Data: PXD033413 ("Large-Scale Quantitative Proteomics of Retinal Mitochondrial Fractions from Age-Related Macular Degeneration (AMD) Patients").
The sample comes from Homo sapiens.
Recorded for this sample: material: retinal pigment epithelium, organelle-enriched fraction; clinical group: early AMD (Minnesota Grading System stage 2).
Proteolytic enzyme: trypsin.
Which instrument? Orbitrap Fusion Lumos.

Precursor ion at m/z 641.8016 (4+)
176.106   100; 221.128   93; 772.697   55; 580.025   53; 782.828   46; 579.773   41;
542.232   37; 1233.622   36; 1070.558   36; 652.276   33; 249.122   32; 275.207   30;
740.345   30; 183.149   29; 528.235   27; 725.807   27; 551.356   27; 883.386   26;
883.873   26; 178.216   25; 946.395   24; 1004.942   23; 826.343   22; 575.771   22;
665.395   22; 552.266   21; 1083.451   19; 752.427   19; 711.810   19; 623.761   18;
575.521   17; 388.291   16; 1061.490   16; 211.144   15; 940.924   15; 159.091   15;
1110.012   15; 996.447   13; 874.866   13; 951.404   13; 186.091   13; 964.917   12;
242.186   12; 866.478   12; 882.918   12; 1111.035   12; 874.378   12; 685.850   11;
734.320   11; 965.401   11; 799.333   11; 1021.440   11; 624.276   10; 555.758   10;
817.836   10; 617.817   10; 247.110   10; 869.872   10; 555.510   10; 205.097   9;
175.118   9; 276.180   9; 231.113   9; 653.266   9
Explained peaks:
221.128 → a2+
231.113 → b2-H2O+
249.122 → b2+
275.207 → y2+
276.180 → y4++
388.291 → y3+
551.356 → y4+
552.266 → int PPLED
555.510 → y18++++
555.758 → y18++++ isotope
579.773 → y19++++
580.025 → y19++++ isotope
665.395 → y5+
685.850 → y11++
740.345 → y18+++
752.427 → y6+
772.697 → y19+++
866.478 → y7+
882.918 → y14++
1004.942 → y16++
1061.490 → y17++
1070.558 → y9+
1110.012 → y18++
1233.622 → y10+
Peptide candidates:
* FTPPLEDSC(+57.02)FHYGFNSNYLKK	very high
Chemical formula: C119H166N28O34S
Monoisotopic mass: 2563.1842 Da
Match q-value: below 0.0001
Source protein: Epoxide hydrolase 1 (EPHX1, P07099)
Position in protein: 72-92